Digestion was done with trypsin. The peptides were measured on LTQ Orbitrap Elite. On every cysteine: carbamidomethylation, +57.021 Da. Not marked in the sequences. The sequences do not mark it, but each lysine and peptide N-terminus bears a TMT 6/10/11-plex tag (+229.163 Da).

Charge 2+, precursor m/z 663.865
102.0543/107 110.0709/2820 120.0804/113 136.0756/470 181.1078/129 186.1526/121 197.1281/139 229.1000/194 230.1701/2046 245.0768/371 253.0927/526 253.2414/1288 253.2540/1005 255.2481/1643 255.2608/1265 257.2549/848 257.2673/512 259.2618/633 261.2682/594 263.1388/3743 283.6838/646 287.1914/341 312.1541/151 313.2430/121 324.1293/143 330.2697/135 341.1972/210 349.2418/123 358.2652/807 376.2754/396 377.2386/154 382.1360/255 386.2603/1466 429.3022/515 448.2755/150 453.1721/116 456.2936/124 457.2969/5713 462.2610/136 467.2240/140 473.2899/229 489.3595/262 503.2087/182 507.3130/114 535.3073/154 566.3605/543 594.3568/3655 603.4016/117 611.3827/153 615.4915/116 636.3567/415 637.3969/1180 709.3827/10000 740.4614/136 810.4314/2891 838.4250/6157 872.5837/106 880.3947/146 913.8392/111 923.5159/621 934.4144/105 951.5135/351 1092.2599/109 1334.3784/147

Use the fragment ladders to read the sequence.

Since the precursor at m/z 663.865 has charge 2+, its neutral mass is 1325.715 Da.

b-ion ladder, read starting at the N-terminus, from a single proton (1.007):
b1 287.1914: +286.1841 = G with the terminal +229.16
b2 386.2603: +99.0689 = V
b3 457.2969: +71.0366 = A
b4 594.3568: +137.0599 = H
b5 709.3827: +115.0259 = D
b6 838.4250: +129.0423 = E
b7 951.5135: +113.0885 = L/I
What is left from the last b ion to MH+ less water: 357.20 = an unresolved gap

The steps fix GVAHDEL[gap 357.20], where a mass stands for residues that they leave open. Read L as L or I.

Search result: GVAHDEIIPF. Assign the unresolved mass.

357.20: IPF, 357.205 by calculation
Peptide mass: 1325.718 Da (calculated).

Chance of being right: 99%
Peak identities: 102.0543 = imm. E, 110.0709 = imm. H, 120.0804 = imm. F, 230.1701 = whole tag, 245.0768 = DE internal, 253.0927 = HD internal, 263.1388 = y2, 287.1914 = b1, 324.1293 = AHD internal, 358.2652 = a2, 382.1360 = HDE internal, 386.2603 = b2, 429.3022 = a3, 453.1721 = AHDE internal, 457.2969 = b3, 566.3605 = a4, 594.3568 = b4, 709.3827 = b5, 810.4314 = a6, 838.4250 = b6, 923.5159 = a7, 951.5135 = b7